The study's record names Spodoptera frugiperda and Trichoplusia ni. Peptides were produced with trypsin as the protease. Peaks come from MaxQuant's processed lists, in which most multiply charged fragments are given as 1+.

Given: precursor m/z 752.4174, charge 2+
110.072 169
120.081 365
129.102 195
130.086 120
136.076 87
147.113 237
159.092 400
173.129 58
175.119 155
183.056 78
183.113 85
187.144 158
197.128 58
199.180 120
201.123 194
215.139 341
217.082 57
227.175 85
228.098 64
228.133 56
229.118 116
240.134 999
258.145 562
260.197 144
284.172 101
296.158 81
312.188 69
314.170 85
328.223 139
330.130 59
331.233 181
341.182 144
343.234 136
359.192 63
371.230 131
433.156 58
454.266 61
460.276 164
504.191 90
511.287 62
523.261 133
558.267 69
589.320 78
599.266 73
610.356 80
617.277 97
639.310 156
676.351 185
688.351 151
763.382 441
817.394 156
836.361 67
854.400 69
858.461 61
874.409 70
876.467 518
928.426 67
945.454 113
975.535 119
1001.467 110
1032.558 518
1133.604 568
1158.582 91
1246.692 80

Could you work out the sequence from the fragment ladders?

The precursor is at m/z 752.4174, its charge is 2+, and its neutral mass is 1502.820 Da.

y series read C-terminus first; origin at water plus a proton (19.018):
y1 147.113: +128.095 = K
y2 260.197: +113.084 = L/I
y3 331.233: +71.036 = A
y4 460.276: +129.043 = E
y5 589.320: +129.044 = E
y6 676.351: +87.031 = S
y7 763.382: +87.031 = S
y8 876.467: +113.085 = L/I
y9 975.535: +99.068 = V
y10 1032.558: +57.023 = G
y11 1133.604: +101.046 = T
y12 1246.692: +113.088 = L/I
Delta mass, final y ion to intact peptide (MH+): 257.14 = maybe A + W, or E + K, or R + T; order not shown

From the N-terminus, the b series, with one proton (1.007) as its origin:
b ion 258.145: +257.138 = maybe E + K, or R + T; order not shown
b ion 371.230: +113.085 = L/I

The steps fix (257.138 Da)LTGVLSSEEALK, where a mass stands for residues that they leave open. I and L are not distinguished.

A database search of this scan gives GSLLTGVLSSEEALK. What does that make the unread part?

257.138: GSL, 257.138 by calculation
Whole peptide: calculated 1502.819 Da, measured 1502.820.

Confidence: very high, 99%
Marked peaks:
m/z 147.113: y_1 +K
m/z 260.197: y_2 +L
m/z 331.233: y_3 +A
m/z 460.276: y_4 +E
m/z 589.320: y_5 +E
m/z 676.351: y_6 +S
m/z 763.382: y_7 +S
m/z 876.467: y_8 +L
m/z 975.535: y_9 +V
m/z 1032.558: y_10 +G
m/z 1133.604: y_11 +T
m/z 1246.692: y_12 +L
m/z 258.145: b_3 +GSL
m/z 371.230: b_4 +L
m/z 129.102: y_1-H2O
m/z 130.086: y_1-NH3
m/z 858.461: y_8-H2O
m/z 240.134: b_3-H2O
m/z 454.266: b_5-H2O
m/z 511.287: b_6-H2O
m/z 610.356: b_7-H2O
m/z 343.234: a_4
m/z 173.129: int(SL-CO)
m/z 183.113: int(SL-H2O)
m/z 187.144: int(LT-CO)
m/z 197.128: int(LT-H2O)
m/z 199.180: int(LL-CO)
m/z 201.123: int(SL)
m/z 215.139: int(LT)
m/z 217.082: int(SE)
m/z 227.175: int(LL)
m/z 314.170: int(EAL)
m/z 328.223: int(LLT)
m/z 330.130: int(EEA)
m/z 433.156: int(SSEE)